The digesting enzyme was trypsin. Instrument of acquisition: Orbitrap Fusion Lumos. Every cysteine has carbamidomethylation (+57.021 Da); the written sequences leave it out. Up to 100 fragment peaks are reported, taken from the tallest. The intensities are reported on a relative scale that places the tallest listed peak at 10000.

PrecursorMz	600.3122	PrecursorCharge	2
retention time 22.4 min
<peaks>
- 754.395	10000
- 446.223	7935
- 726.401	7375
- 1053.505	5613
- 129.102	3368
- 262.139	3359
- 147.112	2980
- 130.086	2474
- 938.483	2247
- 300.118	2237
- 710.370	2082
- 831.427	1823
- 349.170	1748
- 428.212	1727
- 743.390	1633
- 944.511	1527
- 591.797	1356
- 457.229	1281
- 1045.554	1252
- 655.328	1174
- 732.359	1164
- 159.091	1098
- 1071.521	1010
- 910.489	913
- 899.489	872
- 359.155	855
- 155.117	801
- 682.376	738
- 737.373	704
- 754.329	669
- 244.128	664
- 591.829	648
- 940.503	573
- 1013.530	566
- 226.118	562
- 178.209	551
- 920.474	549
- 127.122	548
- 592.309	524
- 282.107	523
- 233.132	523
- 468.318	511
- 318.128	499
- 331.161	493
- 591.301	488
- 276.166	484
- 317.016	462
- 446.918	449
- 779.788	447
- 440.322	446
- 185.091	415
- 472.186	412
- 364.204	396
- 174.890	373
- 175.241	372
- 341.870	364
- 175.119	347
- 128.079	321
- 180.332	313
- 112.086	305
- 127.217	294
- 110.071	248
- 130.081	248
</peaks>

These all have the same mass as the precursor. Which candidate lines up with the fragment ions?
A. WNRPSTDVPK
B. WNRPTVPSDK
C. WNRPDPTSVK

WNRPTVPSDK, choice B. The b and y ion matches total 6 for A, 12 for B and 6 for C.

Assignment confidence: 0.99
Fragment matches: {"imm(R-NH3)": 112.086, "y1-H2O": 129.102, "y1-NH3": 130.086, "y1": 147.112, "imm(W)": 159.091, "internal PS": 185.091, "y2-H2O": 244.128, "y2": 262.139, "internal PSD-H2O": 282.107, "internal PSD": 300.118, "y3-H2O": 331.161, "y3": 349.170, "y4-H2O": 428.212, "y4": 446.223, "b3": 457.229, "precursor-H2O 2+": 591.301, "precursor-NH3 2+": 591.797, "b5": 655.328, "a6": 726.401, "b6-NH3": 737.373, "y7": 743.390, "b6": 754.395, "y8": 899.489, "a8": 910.489, "b8-H2O": 920.474, "b8": 938.483, "y9": 1013.530, "b9": 1053.505}